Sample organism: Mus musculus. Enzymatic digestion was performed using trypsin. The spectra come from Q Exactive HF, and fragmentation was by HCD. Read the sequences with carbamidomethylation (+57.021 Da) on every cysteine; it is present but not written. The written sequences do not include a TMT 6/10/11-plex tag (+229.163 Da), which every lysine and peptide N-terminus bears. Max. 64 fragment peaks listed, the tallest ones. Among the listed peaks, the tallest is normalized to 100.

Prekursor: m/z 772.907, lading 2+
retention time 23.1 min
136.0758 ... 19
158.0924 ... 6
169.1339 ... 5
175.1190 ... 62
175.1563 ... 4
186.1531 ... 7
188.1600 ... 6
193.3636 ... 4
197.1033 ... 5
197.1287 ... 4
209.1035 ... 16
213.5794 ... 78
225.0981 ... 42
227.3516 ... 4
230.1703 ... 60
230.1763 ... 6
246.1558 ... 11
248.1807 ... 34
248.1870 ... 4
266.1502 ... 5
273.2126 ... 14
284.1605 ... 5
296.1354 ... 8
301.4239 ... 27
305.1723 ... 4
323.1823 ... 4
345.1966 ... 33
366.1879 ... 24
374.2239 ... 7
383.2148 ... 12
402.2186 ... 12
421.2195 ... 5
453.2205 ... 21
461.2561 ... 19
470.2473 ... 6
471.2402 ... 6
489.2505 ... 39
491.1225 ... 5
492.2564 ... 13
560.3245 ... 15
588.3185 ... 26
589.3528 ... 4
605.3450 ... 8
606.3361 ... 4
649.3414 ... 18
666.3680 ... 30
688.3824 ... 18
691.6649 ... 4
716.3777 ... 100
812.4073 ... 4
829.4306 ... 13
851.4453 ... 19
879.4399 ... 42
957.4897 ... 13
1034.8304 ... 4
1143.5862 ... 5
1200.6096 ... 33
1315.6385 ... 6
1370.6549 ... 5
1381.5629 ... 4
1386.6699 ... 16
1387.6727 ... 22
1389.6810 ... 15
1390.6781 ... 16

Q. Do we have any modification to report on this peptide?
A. No, there is none to report.

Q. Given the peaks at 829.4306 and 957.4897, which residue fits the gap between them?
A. The gap equals 128.0591 and corresponds to glutamine (Q), which has a residue mass of 128.0586.

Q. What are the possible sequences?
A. DGSVQYPVSHAR
Est. probability: 0.99

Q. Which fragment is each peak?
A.
m/z 175.1190: y1+
m/z 246.1558: y2+
m/z 383.2148: y3+
m/z 470.2473: y4+
m/z 666.3680: y6+
m/z 829.4306: y7+
m/z 957.4897: y8+
m/z 1143.5862: y10+
m/z 1200.6096: y11+
m/z 345.1966: b1+
m/z 402.2186: b2+
m/z 489.2505: b3+
m/z 588.3185: b4+
m/z 716.3777: b5+
m/z 879.4399: b6+
m/z 158.0924: y1-NH3+
m/z 366.1879: y3-NH3+
m/z 453.2205: y4-NH3+
m/z 649.3414: y6-NH3+
m/z 812.4073: y7-NH3+
m/z 471.2402: b3-H2O+
m/z 374.2239: a2+
m/z 461.2561: a3+
m/z 560.3245: a4+
m/z 688.3824: a5+
m/z 851.4453: a6+
m/z 169.1339: int. PV-CO
m/z 197.1033: int. SH-CO
m/z 197.1287: int. PV
m/z 209.1035: int. HA
m/z 225.0981: int. SH
m/z 266.1502: int. PVS-H2O
m/z 284.1605: int. PVS
m/z 296.1354: int. SHA
m/z 421.2195: int. PVSH
m/z 492.2564: int. PVSHA
m/z 136.0758: imm(Y)
m/z 230.1703: intact tag

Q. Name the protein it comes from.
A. Hyaluronan and proteoglycan link protein 4 (Hapln4, Q80WM4), residues 217 to 228.

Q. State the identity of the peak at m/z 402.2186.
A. The ion b2+ gives the peak at m/z 402.2186; it corresponds to the first 2 residues (DG), charge 1+.

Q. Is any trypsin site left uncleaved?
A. None.